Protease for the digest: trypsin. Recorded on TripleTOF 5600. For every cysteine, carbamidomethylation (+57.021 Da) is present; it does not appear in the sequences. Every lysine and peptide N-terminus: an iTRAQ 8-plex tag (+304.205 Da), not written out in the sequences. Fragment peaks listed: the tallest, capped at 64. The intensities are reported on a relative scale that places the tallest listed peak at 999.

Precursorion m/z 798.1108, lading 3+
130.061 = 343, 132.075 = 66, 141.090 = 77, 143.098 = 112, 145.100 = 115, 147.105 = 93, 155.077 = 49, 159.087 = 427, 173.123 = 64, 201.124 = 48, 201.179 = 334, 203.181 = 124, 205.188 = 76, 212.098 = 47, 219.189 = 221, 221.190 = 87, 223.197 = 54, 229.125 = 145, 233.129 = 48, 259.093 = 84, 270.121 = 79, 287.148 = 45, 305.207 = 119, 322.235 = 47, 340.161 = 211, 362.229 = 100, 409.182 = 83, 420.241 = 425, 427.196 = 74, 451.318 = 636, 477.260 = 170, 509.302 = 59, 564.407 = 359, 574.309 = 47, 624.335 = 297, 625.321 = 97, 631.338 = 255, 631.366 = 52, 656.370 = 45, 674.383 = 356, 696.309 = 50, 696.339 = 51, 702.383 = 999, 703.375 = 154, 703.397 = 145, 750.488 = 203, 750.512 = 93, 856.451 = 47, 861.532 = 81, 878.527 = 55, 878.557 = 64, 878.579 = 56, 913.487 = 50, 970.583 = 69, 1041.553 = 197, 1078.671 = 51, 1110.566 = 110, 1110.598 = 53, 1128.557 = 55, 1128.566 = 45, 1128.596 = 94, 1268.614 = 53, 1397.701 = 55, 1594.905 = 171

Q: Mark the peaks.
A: y1 451.318, y2 564.407, y3 750.488, y4 878.527, y6 1078.671, b1 420.241, b2 477.260, b3 574.309, b4 631.338, b5 702.383, b7 856.451, b10 1128.557, b10-18 1110.566, b12-18 1397.701, a5 674.383, int(PGGQ) 340.161, int(PGGQS) 427.196

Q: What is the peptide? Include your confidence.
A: DGPGAPGGQSWTVQWLK (0.99)

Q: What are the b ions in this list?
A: b1, b2, b3, b4, b5, b7 and b10.

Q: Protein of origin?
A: L-ascorbate peroxidase (Ahy_A07g033732, A0A445CA13), residues 286 to 302 (other genes whose proteins hold it: 1).